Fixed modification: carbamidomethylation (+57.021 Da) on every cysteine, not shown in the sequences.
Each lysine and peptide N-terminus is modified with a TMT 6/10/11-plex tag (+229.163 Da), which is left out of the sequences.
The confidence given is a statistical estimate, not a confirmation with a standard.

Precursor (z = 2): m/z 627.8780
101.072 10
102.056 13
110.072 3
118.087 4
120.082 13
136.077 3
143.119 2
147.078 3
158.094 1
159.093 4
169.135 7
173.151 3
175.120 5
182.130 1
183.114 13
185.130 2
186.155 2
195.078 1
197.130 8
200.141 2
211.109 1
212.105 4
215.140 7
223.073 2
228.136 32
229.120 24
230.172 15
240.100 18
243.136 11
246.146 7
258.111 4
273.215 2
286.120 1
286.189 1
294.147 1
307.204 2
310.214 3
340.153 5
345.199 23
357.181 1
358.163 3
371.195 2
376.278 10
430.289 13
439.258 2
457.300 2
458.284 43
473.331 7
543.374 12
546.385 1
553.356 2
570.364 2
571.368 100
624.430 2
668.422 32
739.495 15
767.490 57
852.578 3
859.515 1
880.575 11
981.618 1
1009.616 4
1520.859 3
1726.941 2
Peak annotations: y(1) = 118.087; y(2) = 246.146; b(1) = 345.199; b(2) = 458.284; b(3) = 571.368; b(4) = 668.422; b(5) = 767.490; b(6) = 880.575; b(7) = 1009.616; y(2)-H2O = 228.136; y(2)-NH3 = 229.120; y(3)-H2O = 357.181; y(3)-NH3 = 358.163; b(3)-H2O = 553.356; a(2) = 430.289; a(3) = 543.374; a(5) = 739.495; a(6) = 852.578; a(7) = 981.618; internal PV-CO = 169.135; internal PV = 197.130; internal LE-CO = 215.140; internal EQ-H2O = 240.100; internal LE = 243.136; internal EQ = 258.111; internal LPV = 310.214; internal LEQ = 371.195; internal PVLE = 439.258; imm(Q) = 101.072; imm(E) = 102.056; intact tag = 230.172
Ranking:
1. DLLPVLEQV - very high
Modifications: only the fixed ones | Chemical formula: C55[13C]4H100N11[15N]O17 | Precursor mass error: -1.6 ppm | Matched intensity: 82% | Bond coverage: 8 of 8 | From protein: Chaperonin GroEL (groEL, Q0KDR7) | Protein positions: 232-240 | Species: Cupriavidus necator | Precursor neutral mass: 1253.741 Da | Peptide ends: one end was not made by the enzyme | Stretches of unproven order: none

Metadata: Taxonomy: Cupriavidus necator H16. Sample conditions: strain: H16; material: cells. Proteins were digested with trypsin. Run on Q Exactive. Note that fragments of known charge are reported as if singly charged.